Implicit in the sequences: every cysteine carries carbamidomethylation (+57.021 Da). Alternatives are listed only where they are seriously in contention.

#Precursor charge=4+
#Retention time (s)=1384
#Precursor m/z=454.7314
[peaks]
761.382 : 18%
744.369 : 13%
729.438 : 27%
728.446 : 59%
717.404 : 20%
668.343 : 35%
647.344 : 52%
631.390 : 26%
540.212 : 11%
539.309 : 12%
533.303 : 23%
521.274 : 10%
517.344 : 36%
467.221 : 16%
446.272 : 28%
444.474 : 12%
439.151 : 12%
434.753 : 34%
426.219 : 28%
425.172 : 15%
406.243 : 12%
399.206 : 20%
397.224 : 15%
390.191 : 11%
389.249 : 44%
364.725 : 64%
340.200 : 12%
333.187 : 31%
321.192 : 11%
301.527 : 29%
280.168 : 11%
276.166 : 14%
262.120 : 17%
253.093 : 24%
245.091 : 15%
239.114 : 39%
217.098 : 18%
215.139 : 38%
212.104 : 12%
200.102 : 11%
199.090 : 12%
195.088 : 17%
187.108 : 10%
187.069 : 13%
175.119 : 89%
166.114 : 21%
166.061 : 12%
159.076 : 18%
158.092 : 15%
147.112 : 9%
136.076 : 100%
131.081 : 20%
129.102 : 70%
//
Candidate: ITHDADNYGTPNKLTR
Match confidence: 0.99
Also possible: none close
PTMs: none
Elemental formula: C77H122N24O27
Mass error: +3.0 ppm
Matched intensity: 51%
Backbone bonds with an ion: 8 of 15
Taxon: Streptomyces peucetius
Measured neutral mass: 1814.896 Da
Order not fixed by the main ion series: I1-T2, H3-D4, A5-T10
Annotation: [(136.08, "Imm-Y"), (175.12, "y1"), (364.73, "y6 2+"), (728.45, "y6"), (389.25, "y3"), (239.11, "internal TH"), (215.14, "b2"), (517.34, "y4"), (434.75, "y8-H2O 2+"), (631.39, "y5"), (253.09, "internal HD"), (131.08, "internal GT-CO"), (159.08, "internal GT"), (467.22, "b4"), (158.09, "y1-NH3"), (276.17, "y2"), (187.07, "internal DA"), (340.20, "internal PNK"), (406.24, "y7-H2O 2+"), (212.10, "internal PN")]

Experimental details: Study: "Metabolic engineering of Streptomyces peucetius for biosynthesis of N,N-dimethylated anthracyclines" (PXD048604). The origin of the sample is Streptomyces peucetius subsp. caesius. Enzymatic digestion was performed using trypsin. The instrument was Q Exactive HF, and the fragmentation method was HCD.